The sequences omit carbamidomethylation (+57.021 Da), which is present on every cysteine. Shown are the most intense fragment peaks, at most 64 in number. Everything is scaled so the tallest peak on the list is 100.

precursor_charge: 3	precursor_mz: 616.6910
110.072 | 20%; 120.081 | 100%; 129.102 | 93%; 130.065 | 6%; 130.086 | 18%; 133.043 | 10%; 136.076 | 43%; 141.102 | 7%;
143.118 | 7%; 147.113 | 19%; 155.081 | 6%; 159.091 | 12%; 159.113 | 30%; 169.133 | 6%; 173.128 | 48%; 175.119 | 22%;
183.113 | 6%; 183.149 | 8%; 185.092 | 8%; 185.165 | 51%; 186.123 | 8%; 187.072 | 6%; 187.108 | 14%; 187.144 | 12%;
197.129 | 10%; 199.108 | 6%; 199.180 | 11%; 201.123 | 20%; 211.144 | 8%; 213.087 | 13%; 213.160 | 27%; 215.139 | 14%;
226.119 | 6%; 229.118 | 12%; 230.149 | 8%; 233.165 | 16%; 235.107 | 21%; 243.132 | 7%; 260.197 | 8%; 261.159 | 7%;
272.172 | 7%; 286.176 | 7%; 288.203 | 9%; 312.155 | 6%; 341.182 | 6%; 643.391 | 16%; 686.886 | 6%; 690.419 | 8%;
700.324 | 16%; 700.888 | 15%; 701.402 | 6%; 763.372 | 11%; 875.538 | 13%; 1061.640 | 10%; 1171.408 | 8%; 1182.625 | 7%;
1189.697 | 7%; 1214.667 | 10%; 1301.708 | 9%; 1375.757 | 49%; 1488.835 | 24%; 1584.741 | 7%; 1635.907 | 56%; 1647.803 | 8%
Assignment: LVFLGEQSVGKTSLITR
Confidence in the match: almost certain, 99%
Not ruled out: none in contention
Modifications: none
Chemical formula: C83H142N22O25
Monoisotopic mass: 1847.0516 Da
Mass error: -0.3 ppm
Matched intensity: 36%
Neutral mass: 1847.051 Da
Order not fixed by the main ion series: L1-V2, G5-E6, S8-V9, G10-K11, T12-T16
Explained peaks:
* 120.081 = immonium F
* 175.119 = y1
* 185.165 = a2
* 186.123 = y3-H2O^2
* 213.160 = b2
* 286.176 = y5-H2O^2
* 690.419 = y6
* 875.538 = y8
* 1061.640 = y10
* 1189.697 = y11
* 1301.708 = y12-NH3
* 1375.757 = y13
* 1488.835 = y14
* 1635.907 = y15

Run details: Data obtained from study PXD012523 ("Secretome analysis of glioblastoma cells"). Sample from Homo sapiens. Proteolytic enzyme: trypsin. Instrument used: Q Exactive.